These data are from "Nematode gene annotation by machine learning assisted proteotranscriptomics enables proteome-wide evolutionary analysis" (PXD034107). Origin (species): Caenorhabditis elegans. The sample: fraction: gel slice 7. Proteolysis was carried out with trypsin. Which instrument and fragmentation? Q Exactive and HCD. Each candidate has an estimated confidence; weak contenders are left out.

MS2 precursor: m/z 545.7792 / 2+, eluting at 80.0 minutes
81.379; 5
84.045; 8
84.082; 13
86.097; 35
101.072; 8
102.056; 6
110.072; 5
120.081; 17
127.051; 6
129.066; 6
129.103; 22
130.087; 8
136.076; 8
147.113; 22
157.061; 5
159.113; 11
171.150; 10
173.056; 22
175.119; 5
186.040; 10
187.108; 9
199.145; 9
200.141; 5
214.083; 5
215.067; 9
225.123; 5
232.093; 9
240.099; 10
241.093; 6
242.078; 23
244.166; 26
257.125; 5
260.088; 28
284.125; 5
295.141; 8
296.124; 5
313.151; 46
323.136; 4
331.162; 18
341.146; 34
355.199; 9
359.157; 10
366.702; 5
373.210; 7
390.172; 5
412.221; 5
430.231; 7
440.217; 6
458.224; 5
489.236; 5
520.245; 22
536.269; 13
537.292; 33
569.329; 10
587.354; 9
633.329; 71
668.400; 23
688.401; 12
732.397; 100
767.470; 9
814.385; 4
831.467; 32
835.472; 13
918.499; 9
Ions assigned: [(147.113, "y1 +K"), (244.166, "y2 +P"), (373.210, "y3 +E"), (520.245, "y4 +M(ox)"), (633.329, "y5 +I"), (732.397, "y6 +V"), (366.702, "y6^2"), (831.467, "y7 +V"), (918.499, "y8 +S"), (173.056, "b2 +GN(deam)"), (260.088, "b3 +S"), (359.157, "b4 +V"), (458.224, "b5 +V"), (129.103, "y1-H2O"), (130.087, "y1-NH3"), (355.199, "y3-H2O"), (569.329, "y5-CH4SO"), (668.400, "y6-CH4SO"), (767.470, "y7-CH4SO"), (242.078, "b3-H2O"), (341.146, "b4-H2O"), (440.217, "b5-H2O"), (232.093, "a3"), (331.162, "a4"), (430.231, "a5"), (159.113, "SV-CO internal"), (171.150, "VV-CO internal"), (187.108, "SV internal"), (199.145, "VV internal"), (390.172, "IM(ox)E internal"), (489.236, "VIM(ox)E internal"), (84.045, "imm. E-H2O"), (84.082, "imm. K-NH3"), (86.097, "imm. L/I"), (102.056, "imm. E")]
Best hit: GN(deam)SVVIM(ox)EPK (confidence 98%)
Modifications: deamidation on N2 and oxidation on M7 | Error: +5.7 ppm | Share of listed intensity explained: 70% | Protein: Probable small nuclear ribonucleoprotein G (snr-7, Q9N4G9) | Location: 64-73 | Taxon: Caenorhabditis elegans | Neutral mass: 1089.544 Da | Residues the ladder does not order: G1-N2